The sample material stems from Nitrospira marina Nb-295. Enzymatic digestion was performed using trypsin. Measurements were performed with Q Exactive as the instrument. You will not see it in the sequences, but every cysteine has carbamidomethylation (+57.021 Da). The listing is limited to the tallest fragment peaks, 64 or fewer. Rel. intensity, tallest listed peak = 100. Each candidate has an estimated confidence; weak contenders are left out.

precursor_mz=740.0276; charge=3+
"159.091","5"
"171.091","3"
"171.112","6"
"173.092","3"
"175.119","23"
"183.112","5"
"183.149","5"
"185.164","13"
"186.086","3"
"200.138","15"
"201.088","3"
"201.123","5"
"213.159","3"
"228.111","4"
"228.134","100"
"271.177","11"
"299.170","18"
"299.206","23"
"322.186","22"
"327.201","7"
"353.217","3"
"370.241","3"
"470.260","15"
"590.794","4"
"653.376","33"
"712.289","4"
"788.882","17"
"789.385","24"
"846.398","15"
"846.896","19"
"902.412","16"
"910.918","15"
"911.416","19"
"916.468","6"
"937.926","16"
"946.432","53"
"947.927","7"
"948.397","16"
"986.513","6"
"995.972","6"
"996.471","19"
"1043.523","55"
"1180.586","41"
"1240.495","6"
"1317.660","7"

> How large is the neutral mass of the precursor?
Evaluating 3 × (m/z − 1.00728) gives 2217.061 Da.

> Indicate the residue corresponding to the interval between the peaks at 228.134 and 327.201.
A gap of 99.067 fits valine (V), residue mass 99.068.

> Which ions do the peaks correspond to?
- y1 +R, 175.119
- y5, 653.376
- y8 +AFD, 986.513
- y9 +G, 1043.523
- y10 +H, 1180.586
- y10++, 590.794
- y14++, 788.882
- y15++ +D, 846.398
- y16++ +E, 910.918
- y17++ +A, 946.432
- y18++ +V, 995.972
- b3 +GGL, 228.134
- b4 +V, 327.201
- y2-NH3, 271.177
- y16-NH3++, 902.412
- y17-NH3++, 937.926
- a3, 200.138
- a4, 299.206
- int(GL), 171.112
- int(AE-CO), 173.092
- int(LV-CO), 185.164
- int(AE), 201.088
- int(LV), 213.159
- y14++ iso1, 789.385
- y15++ iso1, 846.896
- y16++ iso1, 911.416

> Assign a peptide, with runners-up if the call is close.
1. GGLVAEDGTTHHGAFDFAFLR | 99%

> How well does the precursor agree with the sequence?
The m/z should be 740.0274 in theory, so the error is +0.3 ppm.

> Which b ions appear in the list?
b3 and b4.

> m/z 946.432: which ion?
The ion y17++ accounts for m/z 946.432: the last 17 residues (AEDGTTHHGAFDFAFLR), charge 2+.